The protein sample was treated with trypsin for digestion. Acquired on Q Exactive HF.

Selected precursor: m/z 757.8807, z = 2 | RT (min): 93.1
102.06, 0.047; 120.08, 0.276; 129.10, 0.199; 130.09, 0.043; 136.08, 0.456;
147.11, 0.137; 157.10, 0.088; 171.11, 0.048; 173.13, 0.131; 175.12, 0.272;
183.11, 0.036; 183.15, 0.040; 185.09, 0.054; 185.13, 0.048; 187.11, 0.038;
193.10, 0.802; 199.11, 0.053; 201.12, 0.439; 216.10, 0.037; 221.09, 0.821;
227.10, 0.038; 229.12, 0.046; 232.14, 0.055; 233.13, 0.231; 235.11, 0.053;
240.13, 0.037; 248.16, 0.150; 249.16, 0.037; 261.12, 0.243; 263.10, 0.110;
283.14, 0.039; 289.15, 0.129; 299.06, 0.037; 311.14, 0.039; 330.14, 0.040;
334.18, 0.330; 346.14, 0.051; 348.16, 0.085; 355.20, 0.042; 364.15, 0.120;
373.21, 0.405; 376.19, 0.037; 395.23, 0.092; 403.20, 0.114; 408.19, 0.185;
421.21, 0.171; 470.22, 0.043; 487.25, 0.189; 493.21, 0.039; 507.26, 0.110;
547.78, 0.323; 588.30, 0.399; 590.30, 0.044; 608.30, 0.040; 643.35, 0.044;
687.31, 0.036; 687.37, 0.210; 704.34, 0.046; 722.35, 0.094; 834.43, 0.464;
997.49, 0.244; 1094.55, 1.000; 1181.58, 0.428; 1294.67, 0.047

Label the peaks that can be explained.
ion	m/z
y1-H2O	102.06
Imm-F	120.08
Imm-Y	136.08
internal SP-CO	157.10
internal LS-CO	173.13
internal LS-H2O	183.11
internal SP	185.09
a2	193.10
internal PE-CO	199.11
internal LS	201.12
b2	221.09
internal PE	227.10
internal PY-CO	233.13
internal PY	261.12
internal YF-CO	283.14
internal YF	311.14
internal SPY-H2O	330.14
b3	334.18
internal SPY	348.16
internal KPE	355.20
b4-H2O	403.20
internal PYF	408.19
b4	421.21
internal PYFV	507.26
y9²⁺	547.78
y5	588.30
y6	687.37
y7	834.43
y8	997.49
y9	1094.55
y10	1181.58
y11	1294.67

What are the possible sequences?
1. GYLSPYFVNKPET [almost certain, 99%]

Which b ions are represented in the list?
b2, b3 and b4.

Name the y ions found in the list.
y5, y6, y7, y8, y9, y10 and y11.

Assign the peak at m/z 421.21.
The identity of the m/z 421.21 peak is b4: the first 4 residues (GYLS), charge 1+.